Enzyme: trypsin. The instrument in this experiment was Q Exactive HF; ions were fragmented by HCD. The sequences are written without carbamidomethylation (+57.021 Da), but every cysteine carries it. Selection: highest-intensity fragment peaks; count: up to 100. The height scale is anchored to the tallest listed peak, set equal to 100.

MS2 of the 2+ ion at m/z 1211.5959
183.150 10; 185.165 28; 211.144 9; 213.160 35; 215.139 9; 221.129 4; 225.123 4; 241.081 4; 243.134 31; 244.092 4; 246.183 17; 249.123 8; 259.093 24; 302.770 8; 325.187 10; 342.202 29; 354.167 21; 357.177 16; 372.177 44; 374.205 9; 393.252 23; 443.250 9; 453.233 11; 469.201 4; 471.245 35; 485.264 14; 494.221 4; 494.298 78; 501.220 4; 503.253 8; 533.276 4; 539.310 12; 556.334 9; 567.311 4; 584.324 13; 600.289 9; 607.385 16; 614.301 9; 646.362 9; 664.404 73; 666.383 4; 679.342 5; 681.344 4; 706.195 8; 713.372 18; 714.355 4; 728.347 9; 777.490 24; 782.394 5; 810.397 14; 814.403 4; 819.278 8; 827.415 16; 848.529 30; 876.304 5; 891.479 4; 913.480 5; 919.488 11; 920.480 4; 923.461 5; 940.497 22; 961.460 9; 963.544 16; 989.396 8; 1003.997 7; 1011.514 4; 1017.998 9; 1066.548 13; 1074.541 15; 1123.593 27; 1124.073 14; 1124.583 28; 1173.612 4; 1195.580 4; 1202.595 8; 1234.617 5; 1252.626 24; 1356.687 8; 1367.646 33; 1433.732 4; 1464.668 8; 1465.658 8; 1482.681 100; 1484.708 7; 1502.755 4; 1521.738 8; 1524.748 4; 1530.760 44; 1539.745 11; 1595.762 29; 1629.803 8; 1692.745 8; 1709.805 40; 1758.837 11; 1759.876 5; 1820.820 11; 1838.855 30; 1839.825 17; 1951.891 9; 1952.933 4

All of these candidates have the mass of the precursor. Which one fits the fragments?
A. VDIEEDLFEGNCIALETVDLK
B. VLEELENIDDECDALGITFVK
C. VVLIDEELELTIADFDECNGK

Answer: B
The matched b and y ions number 1 for A, 22 for B and 0 for C.

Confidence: 90%
Labelled peaks: 246.183 is y2 | 393.252 is y3 | 494.298 is y4 | 607.385 is y5 | 664.404 is y6 | 777.490 is y7 | 848.529 is y8 | 963.544 is y9 | 1123.593 is y10 | 1252.626 is y11 | 1367.646 is y12 | 1482.681 is y13 | 1595.762 is y14 | 1709.805 is y15 | 1838.855 is y16 | 213.160 is b2 | 342.202 is b3 | 471.245 is b4 | 584.324 is b5 | 713.372 is b6 | 827.415 is b7 | 940.497 is b8 | 1234.617 is y11-18 | 1464.668 is y13-18 | 1465.658 is y13-17 | 1820.820 is y16-18 | 453.233 is b4-18 | 810.397 is b7-17 | 923.461 is b8-17 | 185.165 is a2 | 443.250 is a4 | 556.334 is a5 | 1202.595 is precursor-18^2 | 215.139 is int(IT) | 221.129 is int(TF-28) | 225.123 is int(LE-18) | 241.081 is int(EE-18) | 243.134 is int(LE) | 244.092 is int(EN) | 249.123 is int(TF) | 259.093 is int(EE) | 354.167 is int(LEE-18) | 357.177 is int(LEN) | 372.177 is int(LEE) | 485.264 is int(LEEL) | 501.220 is int(EELE)